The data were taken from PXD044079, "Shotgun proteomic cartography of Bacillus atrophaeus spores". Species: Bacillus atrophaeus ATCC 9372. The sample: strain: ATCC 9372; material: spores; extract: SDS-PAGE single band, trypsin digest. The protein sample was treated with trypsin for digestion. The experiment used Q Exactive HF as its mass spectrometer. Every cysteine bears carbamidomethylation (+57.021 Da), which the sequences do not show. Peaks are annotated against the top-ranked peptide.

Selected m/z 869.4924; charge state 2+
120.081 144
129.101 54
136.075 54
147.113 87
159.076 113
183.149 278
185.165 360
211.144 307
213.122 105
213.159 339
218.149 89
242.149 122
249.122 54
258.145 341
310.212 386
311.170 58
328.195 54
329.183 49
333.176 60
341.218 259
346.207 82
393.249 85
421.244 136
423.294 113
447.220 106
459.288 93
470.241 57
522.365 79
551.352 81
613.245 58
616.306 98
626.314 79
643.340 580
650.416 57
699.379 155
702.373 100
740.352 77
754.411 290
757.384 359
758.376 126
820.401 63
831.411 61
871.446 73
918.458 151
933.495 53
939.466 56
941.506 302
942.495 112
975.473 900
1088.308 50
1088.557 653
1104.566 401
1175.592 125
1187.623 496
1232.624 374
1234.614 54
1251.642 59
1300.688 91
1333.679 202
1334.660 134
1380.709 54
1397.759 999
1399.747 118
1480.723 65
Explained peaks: 129.101 y1-H2O; 147.113 y1; 183.149 internal PI-CO; 185.165 a2; 211.144 internal PI; 213.159 b2; 218.149 y2; 242.149 internal LQ; 310.212 internal PIV; 328.195 y3-H2O; 329.183 y3-NH3; 341.218 b3; 346.207 y3; 421.244 b4-NH3; 423.294 internal PIVI; 459.288 y4; 551.352 b5; 650.416 b6; 699.379 y13++; 702.373 y6; 754.411 y14-H2O++; 831.411 y7; 918.458 y8; 975.473 y9; 1088.557 y10; 1187.623 y11; 1300.688 y12; 1380.709 y13-NH3; 1397.759 y13
Assignment: VLQPIVIGSENEIQAK
How sure: 99%
Elemental formula: C77H132N20O25
Matched intensity: 59%
Bonds covered: 13 of 15
Organism: Bacillus atrophaeus
Precursor neutral mass: 1736.970 Da
Likely also present: TGVFTGAYAINPVNGEK (2+, m/z 869.44): 159.076 b2; 258.145 b3; 333.176 y3; 447.220 y4; 643.340 y6; 757.384 y7; 941.506 y9; 1104.566 y10; 1175.592 y11; 1232.624 y12